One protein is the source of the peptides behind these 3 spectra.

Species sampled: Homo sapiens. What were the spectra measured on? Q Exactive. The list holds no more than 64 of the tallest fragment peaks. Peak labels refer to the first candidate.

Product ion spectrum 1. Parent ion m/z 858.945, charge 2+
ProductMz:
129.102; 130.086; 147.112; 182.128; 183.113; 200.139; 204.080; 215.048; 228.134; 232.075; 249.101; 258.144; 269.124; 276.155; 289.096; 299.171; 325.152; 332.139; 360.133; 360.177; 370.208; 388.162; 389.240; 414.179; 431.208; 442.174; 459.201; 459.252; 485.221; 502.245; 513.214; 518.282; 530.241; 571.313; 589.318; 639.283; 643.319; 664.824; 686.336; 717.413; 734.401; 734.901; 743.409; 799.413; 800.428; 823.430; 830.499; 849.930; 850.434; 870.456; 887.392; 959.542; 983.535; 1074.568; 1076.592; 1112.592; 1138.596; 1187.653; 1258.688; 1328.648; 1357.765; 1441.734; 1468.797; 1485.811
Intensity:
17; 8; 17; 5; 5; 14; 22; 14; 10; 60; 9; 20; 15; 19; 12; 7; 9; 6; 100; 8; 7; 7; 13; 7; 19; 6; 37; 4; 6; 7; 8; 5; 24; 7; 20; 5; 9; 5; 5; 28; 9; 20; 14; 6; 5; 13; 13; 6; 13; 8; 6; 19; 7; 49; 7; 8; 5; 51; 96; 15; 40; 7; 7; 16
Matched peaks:
129.102 → y1-H2O
130.086 → y1-NH3
147.112 → y1
200.139 → internal KA
204.080 → a2
228.134 → internal QV
232.075 → b2
258.144 → y2-H2O
276.155 → y2
289.096 → internal C(+57.02)Q
299.171 → internal QVA
332.139 → a3
360.133 → b3
388.162 → internal C(+57.02)QV
389.240 → y3
431.208 → a4
442.174 → b4-NH3
459.201 → b4
502.245 → a5
513.214 → b5-NH3
518.282 → y4
530.241 → b5
571.313 → y5-H2O
589.318 → y5
643.319 → b6
664.824 → b12++
717.413 → y6
734.401 → y13-H2O++
734.901 → y13-NH3++
743.409 → y13++
823.430 → y14++
830.499 → y7
849.930 → parent-H2O++
850.434 → parent-NH3++
887.392 → b8
959.542 → y8
1074.568 → y9
1187.653 → y10
1258.688 → y11
1328.648 → b12
1357.765 → y12
1441.734 → b13
1468.797 → y13-NH3
1485.811 → y13
Proposed peptide: AC(+57.02)QVALDEIKAEIEK
Probability correct: 99%

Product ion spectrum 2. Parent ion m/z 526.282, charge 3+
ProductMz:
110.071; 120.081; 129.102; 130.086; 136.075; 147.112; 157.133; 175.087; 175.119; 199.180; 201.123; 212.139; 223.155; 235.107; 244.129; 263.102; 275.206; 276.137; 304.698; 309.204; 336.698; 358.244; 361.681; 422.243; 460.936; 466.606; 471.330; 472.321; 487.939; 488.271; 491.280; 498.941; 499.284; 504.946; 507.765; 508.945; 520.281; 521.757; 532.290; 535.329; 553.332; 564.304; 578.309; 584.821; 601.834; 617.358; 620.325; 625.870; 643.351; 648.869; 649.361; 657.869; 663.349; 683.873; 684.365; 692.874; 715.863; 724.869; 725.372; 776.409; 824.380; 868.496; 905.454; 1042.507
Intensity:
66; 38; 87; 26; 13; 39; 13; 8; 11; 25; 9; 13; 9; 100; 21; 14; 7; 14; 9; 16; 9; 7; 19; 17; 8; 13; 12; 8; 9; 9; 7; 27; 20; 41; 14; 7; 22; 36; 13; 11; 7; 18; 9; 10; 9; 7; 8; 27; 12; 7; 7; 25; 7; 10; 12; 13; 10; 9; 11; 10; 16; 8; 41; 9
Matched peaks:
110.071 → immonium H
120.081 → immonium F
129.102 → y1-H2O
130.086 → y1-NH3
147.112 → y1
235.107 → a2
263.102 → b2
275.206 → y2
276.137 → internal M(+15.99)K
304.698 → y5-CH4SO++
336.698 → y5++
358.244 → y3-CH4SO
422.243 → y3
471.330 → y4-CH4SO
487.939 → y11+++
488.271 → y11+++ M+1
504.946 → parent-CH4SO+++
520.281 → parent-H2O+++
521.757 → b8++
532.290 → b4
535.329 → y4
578.309 → b9++
625.870 → y10-CH4SO++
648.869 → y10-H2O++
649.361 → y10-NH3++
657.869 → y10++
715.863 → b11++
776.409 → b6
905.454 → b7
1042.507 → b8
Proposed peptide: DFLRPFEHIM(+15.99)KK
Probability correct: 99%

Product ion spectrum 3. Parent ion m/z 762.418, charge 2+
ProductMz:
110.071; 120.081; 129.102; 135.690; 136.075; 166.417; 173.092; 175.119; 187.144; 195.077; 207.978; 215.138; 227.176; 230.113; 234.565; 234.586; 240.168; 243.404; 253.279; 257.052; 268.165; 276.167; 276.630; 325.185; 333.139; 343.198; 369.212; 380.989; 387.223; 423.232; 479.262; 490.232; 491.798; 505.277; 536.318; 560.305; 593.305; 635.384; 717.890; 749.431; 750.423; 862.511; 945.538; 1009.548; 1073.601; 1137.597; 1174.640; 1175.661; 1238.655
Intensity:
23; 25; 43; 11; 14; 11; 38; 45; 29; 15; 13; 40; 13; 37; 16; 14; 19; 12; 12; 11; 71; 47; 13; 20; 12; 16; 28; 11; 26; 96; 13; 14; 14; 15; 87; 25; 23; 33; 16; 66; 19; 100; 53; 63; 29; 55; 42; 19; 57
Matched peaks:
120.081 → immonium F
173.092 → b2
175.119 → y1
187.144 → internal TL-CO
215.138 → internal TL
230.113 → internal TQ
268.165 → b3-H2O
276.167 → y2
325.185 → internal LTQ-H2O
343.198 → internal LTQ
369.212 → b4-H2O
387.223 → b4
423.232 → y3
490.232 → internal LTQM(+15.99)
505.277 → y8++
536.318 → y4
560.305 → y9-H2O++
635.384 → y5
717.890 → y12-H2O++
749.431 → y6
750.423 → y6 M+1
862.511 → y7
945.538 → y8-CH4SO
1009.548 → y8
1073.601 → y9-CH4SO
1137.597 → y9
1174.640 → y10-CH4SO
1175.661 → y10-CH4SO M+1
1238.655 → y10
Proposed peptide: ATLTQM(+15.99)LNVIFTR
Probability correct: 99%

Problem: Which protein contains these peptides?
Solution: Brefeldin A-inhibited guanine nucleotide-exchange protein 2 (ARFGEF2, Q9Y6D5).